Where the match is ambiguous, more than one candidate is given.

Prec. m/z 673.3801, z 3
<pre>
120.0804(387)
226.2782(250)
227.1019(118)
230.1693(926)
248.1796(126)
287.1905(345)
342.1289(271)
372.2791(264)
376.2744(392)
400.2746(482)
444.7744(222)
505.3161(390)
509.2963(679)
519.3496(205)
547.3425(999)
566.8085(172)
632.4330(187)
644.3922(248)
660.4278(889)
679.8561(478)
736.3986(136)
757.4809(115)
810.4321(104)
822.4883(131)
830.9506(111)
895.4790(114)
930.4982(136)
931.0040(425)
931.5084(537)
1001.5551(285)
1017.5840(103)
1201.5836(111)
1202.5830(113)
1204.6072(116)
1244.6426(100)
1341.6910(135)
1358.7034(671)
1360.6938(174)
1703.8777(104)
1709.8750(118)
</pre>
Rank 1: [+229.1629]-GLFLPEDENLREK[+229.1629]
Conf.: 0.99
Alternatives: none
Precursor mass error: -3.2 ppm; Cleavages seen: 11 of 12; Taxon: Homo sapiens; Observed mass: 2017.118 Da
Ion assignments: 120.08 -> immonium F | 227.10 -> internal PE | 230.17 -> intact tag | 287.19 -> b1 | 342.13 -> internal PED | 372.28 -> a2 | 376.27 -> y1 | 400.27 -> b2 | 444.77 -> y5^2 | 505.32 -> y2 | 509.30 -> y6^2 | 519.35 -> a3 | 547.34 -> b3 | 566.81 -> y7^2 | 632.43 -> a4 | 644.39 -> y3-NH3 | 660.43 -> b4 | 679.86 -> y9^2 | 736.40 -> y10^2 | 757.48 -> b5 | 1001.56 -> b7 | 1017.58 -> y6 | 1244.64 -> b9 | 1341.69 -> y9-NH3 | 1358.70 -> y9

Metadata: The sample under study is from Homo sapiens. Conditions of this sample: strain: SaOS-2; material: osteosarcoma cells; tmt mix: MST4 overexpression and empty vector control, three replicates each. The digest was prepared with trypsin. Spectra were recorded on Orbitrap Fusion using HCD fragmentation.